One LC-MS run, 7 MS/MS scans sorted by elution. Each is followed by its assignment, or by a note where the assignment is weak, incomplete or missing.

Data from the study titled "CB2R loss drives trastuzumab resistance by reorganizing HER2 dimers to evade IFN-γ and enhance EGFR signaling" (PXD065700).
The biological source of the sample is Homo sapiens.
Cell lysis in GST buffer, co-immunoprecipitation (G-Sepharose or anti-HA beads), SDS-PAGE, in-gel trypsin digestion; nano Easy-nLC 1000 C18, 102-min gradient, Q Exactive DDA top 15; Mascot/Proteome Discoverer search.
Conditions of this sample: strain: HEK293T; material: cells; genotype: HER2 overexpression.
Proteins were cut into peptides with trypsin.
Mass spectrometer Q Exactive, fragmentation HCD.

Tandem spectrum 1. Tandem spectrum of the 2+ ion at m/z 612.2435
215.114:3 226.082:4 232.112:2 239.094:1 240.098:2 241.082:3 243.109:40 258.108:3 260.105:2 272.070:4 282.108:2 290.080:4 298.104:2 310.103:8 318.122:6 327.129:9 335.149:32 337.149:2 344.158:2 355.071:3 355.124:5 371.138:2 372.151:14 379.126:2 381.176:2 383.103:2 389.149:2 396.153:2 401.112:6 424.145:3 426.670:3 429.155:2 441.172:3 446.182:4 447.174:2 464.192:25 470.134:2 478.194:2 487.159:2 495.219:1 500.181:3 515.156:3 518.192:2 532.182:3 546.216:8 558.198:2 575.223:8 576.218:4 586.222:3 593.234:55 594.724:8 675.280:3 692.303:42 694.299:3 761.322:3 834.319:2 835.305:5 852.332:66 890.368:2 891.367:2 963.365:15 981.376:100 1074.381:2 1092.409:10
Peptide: (cam)-GQEC(cam)VEEC(cam)R
Confidence in the match: likely, 75%
Could also be: another sequence or form (unlikely, 25%)
Labelled peaks:
215.114 3 a2
226.082 4 b2-17
232.112 2 C(cam)V-28 internal
239.094 1 ?
240.098 2 QE-18 internal
241.082 3 ?
243.109 40 b2
258.108 3 QE internal
260.105 2 C(cam)V internal
272.070 4 EC(cam)-18 internal
282.108 2 ?
290.080 4 EC(cam) internal
298.104 2 ?
310.103 8 ?
318.122 6 y2-17
327.129 9 ?
335.149 32 y2
337.149 2 ?
344.158 2 a3
355.071 3 ?
355.124 5 b3-17
371.138 2 EC(cam)V-18 internal
372.151 14 b3
379.126 2 ?
381.176 2 ?
383.103 2 ?
389.149 2 EC(cam)V internal
396.153 2 ?
401.112 6 ?
424.145 3 ?
426.670 3 y6^2+
429.155 2 ?
441.172 3 ?
446.182 4 y3-18
447.174 2 ?
464.192 25 y3
470.134 2 ?
478.194 2 ?
487.159 2 ?
495.219 1 ?
500.181 3 ?
515.156 3 b4-17
518.192 2 EC(cam)VE internal
532.182 3 b4
546.216 8 y8-18^2+
558.198 2 ?
575.223 8 y4-18
576.218 4 ?
586.222 3 ?
593.234 55 y4
594.724 8 ?
675.280 3 y5-17
692.303 42 y5
694.299 3 ?
761.322 3 ?
834.319 2 y6-18
835.305 5 y6-17
852.332 66 y6
890.368 2 ?
891.367 2 ?
963.365 15 y7-18
981.376 100 y7
1074.381 2 ?
1092.409 10 y8-17

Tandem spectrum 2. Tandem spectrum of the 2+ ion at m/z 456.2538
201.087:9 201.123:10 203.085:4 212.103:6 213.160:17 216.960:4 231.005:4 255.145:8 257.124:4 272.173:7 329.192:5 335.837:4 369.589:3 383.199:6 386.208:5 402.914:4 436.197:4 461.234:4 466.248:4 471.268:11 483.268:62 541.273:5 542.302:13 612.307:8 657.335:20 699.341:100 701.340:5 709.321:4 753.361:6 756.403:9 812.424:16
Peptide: VLSEPNPR
Confidence in the match: confident, 99%
Could also be: none
Precursor error: +6.4 ppm | Share of listed intensity explained: 65%
Labelled peaks:
201.087 9 ?
201.123 10 LS internal
203.085 4 ?
212.103 6 PN internal
213.160 17 b2
216.960 4 ?
231.005 4 ?
255.145 8 y2-17
257.124 4 ?
272.173 7 y2
329.192 5 ?
335.837 4 ?
369.589 3 ?
383.199 6 ?
386.208 5 y3
402.914 4 ?
436.197 4 ?
461.234 4 ?
466.248 4 y4-17
471.268 11 ?
483.268 62 y4
541.273 5 ?
542.302 13 ?
612.307 8 y5
657.335 20 ?
699.341 100 y6
701.340 5 ?
709.321 4 ?
753.361 6 ?
756.403 9 ?
812.424 16 y7

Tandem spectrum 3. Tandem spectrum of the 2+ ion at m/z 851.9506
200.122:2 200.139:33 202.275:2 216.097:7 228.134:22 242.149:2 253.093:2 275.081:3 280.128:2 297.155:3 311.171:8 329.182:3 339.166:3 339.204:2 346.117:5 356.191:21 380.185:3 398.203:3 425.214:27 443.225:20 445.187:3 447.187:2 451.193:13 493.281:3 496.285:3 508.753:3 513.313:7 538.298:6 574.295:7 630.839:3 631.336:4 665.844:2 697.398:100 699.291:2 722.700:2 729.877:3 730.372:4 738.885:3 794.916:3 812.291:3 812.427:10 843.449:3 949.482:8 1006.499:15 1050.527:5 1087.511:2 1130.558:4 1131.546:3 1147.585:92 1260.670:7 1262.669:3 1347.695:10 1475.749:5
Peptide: (cam)-GLQSLPTHDPSPLQR
Confidence in the match: probable, 85%
Could also be: another sequence or form (unlikely, 15%)
Precursor error: +4.0 ppm | Share of listed intensity explained: 90%
Labelled peaks:
200.122 2 ?
200.139 33 a2
202.275 2 ?
216.097 7 QS internal
228.134 22 b2
242.149 2 LQ internal
253.093 2 HD internal
275.081 3 ?
280.128 2 ?
297.155 3 ?
311.171 8 LQS-18 internal
329.182 3 LQS internal
339.166 3 b3-17
339.204 2 PLQ internal
346.117 5 ?
356.191 21 b3
380.185 3 ?
398.203 3 y7-17^2+
425.214 27 b4-18
443.225 20 b4
445.187 3 ?
447.187 2 ?
451.193 13 PTHD internal
493.281 3 ?
496.285 3 y4-17
508.753 3 ?
513.313 7 y4
538.298 6 b5-18
574.295 7 y10^2+
630.839 3 y11^2+
631.336 4 y11^2+ iso1
665.844 2 y12-17^2+
697.398 100 y6
699.291 2 ?
722.700 2 ?
729.877 3 y13-17^2+
730.372 4 y13-17^2+ iso1
738.885 3 ?
794.916 3 y14^2+
812.291 3 ?
812.427 10 y7
843.449 3 ?
949.482 8 y8
1006.499 15 b9
1050.527 5 y9
1087.511 2 ?
1130.558 4 y10-17
1131.546 3 ?
1147.585 92 y10
1260.670 7 y11
1262.669 3 ?
1347.695 10 y12
1475.749 5 y13

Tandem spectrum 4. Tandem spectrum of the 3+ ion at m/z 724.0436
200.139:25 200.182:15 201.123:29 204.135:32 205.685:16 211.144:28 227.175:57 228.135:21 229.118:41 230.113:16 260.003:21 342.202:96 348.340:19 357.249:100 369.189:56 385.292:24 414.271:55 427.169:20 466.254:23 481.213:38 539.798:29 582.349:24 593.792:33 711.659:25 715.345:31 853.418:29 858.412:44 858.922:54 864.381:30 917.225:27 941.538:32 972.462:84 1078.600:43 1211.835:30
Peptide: LLDIDETEYHADGGK(cam)VPIK
Confidence in the match: unlikely, 20%
Could also be: LLDIDETEYHAD(cam)GGKVPIK (unlikely, 15%); another sequence or form (likely, 65%)
Labelled peaks (top candidate):
200.139 25 ?
200.182 15 ?
201.123 29 ?
204.135 32 ?
205.685 16 ?
211.144 28 ?
227.175 57 b2
228.135 21 ?
229.118 41 ?
230.113 16 ?
260.003 21 ?
342.202 96 b3
348.340 19 ?
357.249 100 y3
369.189 56 ?
385.292 24 ?
414.271 55 ?
427.169 20 ?
466.254 23 ?
481.213 38 ?
539.798 29 y10^2+
582.349 24 ?
593.792 33 ?
711.659 25 ?
715.345 31 ?
853.418 29 ?
858.412 44 y15^2+
858.922 54 ?
864.381 30 ?
917.225 27 ?
941.538 32 y9
972.462 84 y17^2+
1078.600 43 y10
1211.835 30 ?

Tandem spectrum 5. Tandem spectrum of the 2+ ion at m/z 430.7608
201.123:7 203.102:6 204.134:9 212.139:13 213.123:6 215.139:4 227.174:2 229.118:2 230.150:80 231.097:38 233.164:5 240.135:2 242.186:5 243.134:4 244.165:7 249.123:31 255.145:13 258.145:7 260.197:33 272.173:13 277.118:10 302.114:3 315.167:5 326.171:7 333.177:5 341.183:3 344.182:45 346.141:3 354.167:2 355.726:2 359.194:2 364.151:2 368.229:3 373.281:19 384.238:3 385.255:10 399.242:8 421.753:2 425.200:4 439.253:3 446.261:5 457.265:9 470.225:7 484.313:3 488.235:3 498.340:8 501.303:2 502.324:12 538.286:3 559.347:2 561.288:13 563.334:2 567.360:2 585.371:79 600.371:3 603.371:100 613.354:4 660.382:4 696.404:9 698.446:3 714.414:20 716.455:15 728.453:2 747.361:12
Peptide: (cam)-SLTEILK
Confidence in the match: probable, 90%
Could also be: none
Precursor error: +6.5 ppm | Share of listed intensity explained: 55%
Labelled peaks:
201.123 7 ?
203.102 6 TE-28 internal
204.134 9 ?
212.139 13 ?
213.123 6 ?
215.139 4 LT internal
227.174 2 IL internal
229.118 2 ?
230.150 80 a2
231.097 38 TE internal
233.164 5 ?
240.135 2 b2-18
242.186 5 y2-18
243.134 4 EI internal
244.165 7 ?
249.123 31 ?
255.145 13 ?
258.145 7 b2
260.197 33 y2
272.173 13 ?
277.118 10 ?
302.114 3 ?
315.167 5 ?
326.171 7 LTE-18 internal
333.177 5 ?
341.183 3 b3-18
344.182 45 LTE internal
346.141 3 ?
354.167 2 ?
355.726 2 ?
359.194 2 b3
364.151 2 ?
368.229 3 ?
373.281 19 y3
384.238 3 ?
385.255 10 ?
399.242 8 ?
421.753 2 precursor-18^2+
425.200 4 ?
439.253 3 ?
446.261 5 ?
457.265 9 LTEI internal
470.225 7 b4-18
484.313 3 y4-18
488.235 3 b4
498.340 8 ?
501.303 2 ?
502.324 12 y4
538.286 3 ?
559.347 2 ?
561.288 13 ?
563.334 2 ?
567.360 2 ?
585.371 79 ?
600.371 3 ?
603.371 100 y5
613.354 4 ?
660.382 4 ?
696.404 9 ?
698.446 3 y6-18
714.414 20 ?
716.455 15 y6
728.453 2 ?
747.361 12 ?

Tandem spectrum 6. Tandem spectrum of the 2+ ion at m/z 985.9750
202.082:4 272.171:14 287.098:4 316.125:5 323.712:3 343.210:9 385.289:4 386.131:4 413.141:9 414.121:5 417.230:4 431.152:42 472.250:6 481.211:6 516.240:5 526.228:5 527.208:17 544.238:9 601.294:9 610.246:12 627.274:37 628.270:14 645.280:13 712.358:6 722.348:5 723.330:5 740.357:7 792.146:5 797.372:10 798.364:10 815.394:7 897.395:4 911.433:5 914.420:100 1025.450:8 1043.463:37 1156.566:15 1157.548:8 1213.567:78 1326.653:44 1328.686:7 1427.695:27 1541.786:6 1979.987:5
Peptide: (cam)-SGGGDLTLGLEPSEEEAPR
Confidence in the match: possible, 40%
Could also be: SGGGD(cam)LTLGLEPSEEEAPR (unlikely, 5%); another sequence or form (possible, 55%)
Labelled peaks (top candidate):
202.082 4 b2
272.171 14 y2
287.098 4 GGGD internal
316.125 5 b4
323.712 3 ?
343.210 9 y3
385.289 4 ?
386.131 4 ?
413.141 9 b5-18
414.121 5 ?
417.230 4 ?
431.152 42 b5
472.250 6 y4
481.211 6 ?
516.240 5 a6
526.228 5 b6-18
527.208 17 ?
544.238 9 b6
601.294 9 y5
610.246 12 ?
627.274 37 b7-18
628.270 14 ?
645.280 13 b7
712.358 6 ?
722.348 5 ?
723.330 5 ?
740.357 7 b8-18
792.146 5 ?
797.372 10 b9-18
798.364 10 ?
815.394 7 b9
897.395 4 y8-17
911.433 5 ?
914.420 100 y8
1025.450 8 y9-18
1043.463 37 y9
1156.566 15 ?
1157.548 8 ?
1213.567 78 y11
1326.653 44 y12
1328.686 7 ?
1427.695 27 y13
1541.786 6 ?
1979.987 5 ?

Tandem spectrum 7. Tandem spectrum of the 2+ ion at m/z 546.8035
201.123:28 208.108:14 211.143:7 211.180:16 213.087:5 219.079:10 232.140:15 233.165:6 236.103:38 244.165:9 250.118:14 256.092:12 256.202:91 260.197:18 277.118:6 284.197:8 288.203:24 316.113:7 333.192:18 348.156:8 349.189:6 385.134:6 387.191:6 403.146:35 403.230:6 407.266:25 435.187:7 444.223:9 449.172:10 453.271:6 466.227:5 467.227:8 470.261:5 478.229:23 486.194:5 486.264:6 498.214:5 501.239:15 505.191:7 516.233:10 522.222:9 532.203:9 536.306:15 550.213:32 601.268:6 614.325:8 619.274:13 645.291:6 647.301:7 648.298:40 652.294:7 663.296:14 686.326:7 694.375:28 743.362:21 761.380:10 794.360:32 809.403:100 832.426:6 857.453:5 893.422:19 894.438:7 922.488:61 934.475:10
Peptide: (cam)-ILDSAEFIK
Confidence in the match: probable, 85%
Could also be: another sequence or form (unlikely, 15%)
Precursor error: +5.6 ppm | Share of listed intensity explained: 39%
Labelled peaks:
201.123 28 ?
208.108 14 ?
211.143 7 ?
211.180 16 ?
213.087 5 ?
219.079 10 ?
232.140 15 ?
233.165 6 ?
236.103 38 ?
244.165 9 ?
250.118 14 ?
256.092 12 ?
256.202 91 a2
260.197 18 y2
277.118 6 ?
284.197 8 b2
288.203 24 ?
316.113 7 ?
333.192 18 ?
348.156 8 AEF internal
349.189 6 ?
385.134 6 ?
387.191 6 ?
403.146 35 DSAE internal
403.230 6 ?
407.266 25 y3
435.187 7 SAEF internal
444.223 9 ?
449.172 10 ?
453.271 6 ?
466.227 5 ?
467.227 8 ?
470.261 5 ?
478.229 23 ?
486.194 5 ?
486.264 6 ?
498.214 5 ?
501.239 15 ?
505.191 7 ?
516.233 10 ?
522.222 9 ?
532.203 9 ?
536.306 15 y4
550.213 32 ?
601.268 6 ?
614.325 8 ?
619.274 13 ?
645.291 6 ?
647.301 7 ?
648.298 40 ?
652.294 7 ?
663.296 14 ?
686.326 7 b6
694.375 28 y6
743.362 21 ?
761.380 10 ?
794.360 32 ?
809.403 100 y7
832.426 6 ?
857.453 5 ?
893.422 19 ?
894.438 7 ?
922.488 61 y8
934.475 10 ?